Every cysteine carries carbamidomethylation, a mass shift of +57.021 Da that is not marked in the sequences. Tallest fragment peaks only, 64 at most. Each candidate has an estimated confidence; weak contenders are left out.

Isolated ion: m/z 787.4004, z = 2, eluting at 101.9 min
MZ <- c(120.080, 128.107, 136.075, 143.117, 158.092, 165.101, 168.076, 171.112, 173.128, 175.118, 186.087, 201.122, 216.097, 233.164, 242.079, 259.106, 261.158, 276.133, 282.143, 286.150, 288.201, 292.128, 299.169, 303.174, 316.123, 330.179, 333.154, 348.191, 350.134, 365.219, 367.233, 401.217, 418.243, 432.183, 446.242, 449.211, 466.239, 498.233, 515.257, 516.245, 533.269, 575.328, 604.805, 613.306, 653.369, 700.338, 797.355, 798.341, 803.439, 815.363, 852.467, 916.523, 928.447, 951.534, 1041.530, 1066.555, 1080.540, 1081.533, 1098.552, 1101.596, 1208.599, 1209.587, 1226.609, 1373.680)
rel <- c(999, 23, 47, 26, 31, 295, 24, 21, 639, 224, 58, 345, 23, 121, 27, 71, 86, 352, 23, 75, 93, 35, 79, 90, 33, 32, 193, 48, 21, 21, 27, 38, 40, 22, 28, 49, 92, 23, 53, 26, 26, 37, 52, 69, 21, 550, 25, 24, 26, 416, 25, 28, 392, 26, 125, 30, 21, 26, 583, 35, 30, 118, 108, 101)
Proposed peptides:
1. SIFQGLIDSFYQR (99%)
Mods: none
Elemental formula: C73H108N18O21
Share of listed intensity explained: 83%
Cleavages seen: 11 of 12
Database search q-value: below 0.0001
Species: Nitrospira moscoviensis
Neutral mass: 1572.786 Da
Stretches of unproven order: S1-I2
Peak assignments:
m/z 175.118: y1
m/z 303.174: y2
m/z 466.239: y3
m/z 613.306: y4
m/z 700.338: y5
m/z 815.363: y6
m/z 928.447: y7
m/z 1041.530: y8
m/z 1098.552: y9
m/z 1226.609: y10
m/z 1373.680: y11
m/z 201.122: b2
m/z 348.191: b3
m/z 533.269: b5
m/z 158.092: y1-NH3
m/z 286.150: y2-NH3
m/z 449.211: y3-NH3
m/z 797.355: y6-H2O
m/z 798.341: y6-NH3
m/z 1080.540: y9-H2O
m/z 1081.533: y9-NH3
m/z 1208.599: y10-H2O
m/z 1209.587: y10-NH3
m/z 604.805: y10-H2O^2
m/z 330.179: b3-H2O
m/z 515.257: b5-H2O
m/z 516.245: b5-NH3
m/z 173.128: a2
m/z 143.117: GL-CO internal
m/z 171.112: GL internal
m/z 186.087: QG internal
m/z 276.133: FQ internal
m/z 292.128: YQ internal
m/z 299.169: QGL internal
m/z 333.154: FQG internal
m/z 350.134: DSF internal
m/z 120.080: imm. F
m/z 136.075: imm. Y
Probably mixed in: FLVNTTAGIGGFIDVAQHLDLR (3+, m/z 786.42): b2 261.158, y2 288.201, y5 653.369, y7 852.467, y8 951.534, y9 1066.555

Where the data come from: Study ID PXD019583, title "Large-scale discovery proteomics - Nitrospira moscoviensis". The sample under study is from Nitrospira moscoviensis. The sample: run type: fraction series; strain: M-1; genome: NZ_CP011801.1; material: cells; medium: NOB mineral salts medium with nitrite; setting: membrane bioreactor, steady state; extract: soluble protein fraction, high pH reversed-phase fractionated; fraction: high pH fraction 8. Enzymatic digestion was performed using trypsin. The experiment used Q Exactive as its mass spectrometer.